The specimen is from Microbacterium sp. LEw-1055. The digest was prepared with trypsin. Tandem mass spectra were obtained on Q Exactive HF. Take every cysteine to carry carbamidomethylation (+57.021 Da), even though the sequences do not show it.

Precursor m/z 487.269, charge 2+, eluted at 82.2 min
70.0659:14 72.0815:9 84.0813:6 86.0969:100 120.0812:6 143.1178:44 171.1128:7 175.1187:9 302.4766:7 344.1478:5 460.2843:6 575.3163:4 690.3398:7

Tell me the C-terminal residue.
R (arginine).

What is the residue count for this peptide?
Residue count: 9.

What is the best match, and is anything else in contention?
GLLDDLTAR (very strong, 99%)

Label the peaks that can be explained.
{"y1": 175.12, "y4": 460.28, "y5": 575.32, "y6": 690.34, "b2": 171.11, "a2": 143.12, "imm. L/I": 86.10}

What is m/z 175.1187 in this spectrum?
The peak at m/z 175.1187 comes from y1, that is, the last residue (R), charge 1+.